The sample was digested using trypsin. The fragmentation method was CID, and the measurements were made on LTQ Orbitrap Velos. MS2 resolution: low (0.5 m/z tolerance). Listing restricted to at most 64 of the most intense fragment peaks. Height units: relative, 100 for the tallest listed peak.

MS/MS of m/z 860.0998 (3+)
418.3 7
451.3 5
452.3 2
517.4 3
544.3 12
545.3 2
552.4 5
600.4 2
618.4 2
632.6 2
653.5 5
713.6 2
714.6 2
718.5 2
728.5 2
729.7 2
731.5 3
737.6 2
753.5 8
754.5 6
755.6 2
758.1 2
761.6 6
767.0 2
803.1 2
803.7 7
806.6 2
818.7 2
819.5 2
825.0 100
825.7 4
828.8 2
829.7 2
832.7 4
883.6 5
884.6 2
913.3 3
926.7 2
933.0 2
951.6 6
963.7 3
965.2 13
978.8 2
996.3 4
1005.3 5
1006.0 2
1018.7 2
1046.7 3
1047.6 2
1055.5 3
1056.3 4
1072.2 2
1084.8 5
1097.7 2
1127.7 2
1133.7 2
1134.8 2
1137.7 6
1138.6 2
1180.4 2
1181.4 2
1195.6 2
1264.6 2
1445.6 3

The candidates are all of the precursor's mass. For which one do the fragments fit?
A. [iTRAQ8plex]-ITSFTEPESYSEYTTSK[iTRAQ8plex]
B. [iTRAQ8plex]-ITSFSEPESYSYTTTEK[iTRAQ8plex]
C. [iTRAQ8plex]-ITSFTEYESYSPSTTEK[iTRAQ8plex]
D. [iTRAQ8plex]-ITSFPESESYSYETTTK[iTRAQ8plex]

Option: D; peptide: [iTRAQ8plex]-ITSFPESESYSYETTTK[iTRAQ8plex]. The b and y ion matches total 5 for A, 9 for B, 4 for C and 12 for D.

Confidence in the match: high, 99%
Peaks accounted for: 753.5 -> b4 | 418.3 -> b1 | 951.6 -> a6 | 653.5 -> y3 | 552.4 -> y2 | 451.3 -> y1 | 883.6 -> y5 | 1445.6 -> b10 | 1046.7 -> y6 | 1055.5 -> b16-H2O++ | 963.7 -> b14++ | 1195.6 -> b8 | 1047.6 -> y6 isotope | 884.6 -> y5 isotope | 452.3 -> y1 isotope